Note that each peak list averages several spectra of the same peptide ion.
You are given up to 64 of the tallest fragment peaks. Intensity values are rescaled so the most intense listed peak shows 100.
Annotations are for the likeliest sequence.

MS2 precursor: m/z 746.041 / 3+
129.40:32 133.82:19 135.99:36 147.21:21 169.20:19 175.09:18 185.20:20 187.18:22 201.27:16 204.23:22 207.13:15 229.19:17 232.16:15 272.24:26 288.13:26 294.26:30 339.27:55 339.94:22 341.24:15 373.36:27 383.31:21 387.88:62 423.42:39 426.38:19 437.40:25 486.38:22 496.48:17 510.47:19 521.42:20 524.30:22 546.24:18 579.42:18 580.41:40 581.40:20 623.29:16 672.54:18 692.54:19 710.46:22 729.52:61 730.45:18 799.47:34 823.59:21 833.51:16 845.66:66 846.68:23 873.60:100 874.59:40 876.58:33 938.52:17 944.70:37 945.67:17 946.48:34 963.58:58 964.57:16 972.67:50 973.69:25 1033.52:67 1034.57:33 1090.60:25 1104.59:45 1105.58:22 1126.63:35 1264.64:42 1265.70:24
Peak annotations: 147.21 = y1 | 294.26 = y2 | 339.27 = b7^2 | 387.88 = b8^2 | 426.38 = b4 | 437.40 = b9^2 | 524.30 = y4 | 580.41 = b6 | 581.40 = b6+i | 710.46 = b14-H2O^2 | 799.47 = y6 or b15^2 | 873.60 = b9 | 874.59 = b9+i | 946.48 = y7 | 972.67 = b10 | 973.69 = b10+i | 1033.52 = y8 | 1034.57 = y8+i | 1104.59 = y9 | 1105.58 = y9+i | 1264.64 = y10 | 1265.70 = y10+i
Putative peptide: VGIRPGPPVVC[Carbamidomethyl]ASFC[Carbamidomethyl]DMVFK
Estimated probability: 0.99
Calculated monoisotopic mass: 2235.1003 Da | Explained intensity: 44% | Stretches of unproven order: V1-R4, P5-G6, F14-D16, M17-V18

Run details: The sample is from Zea mays. The technique used to fragment the peptides was HCD. Low-resolution MS/MS; allow 0.5 m/z on fragment masses.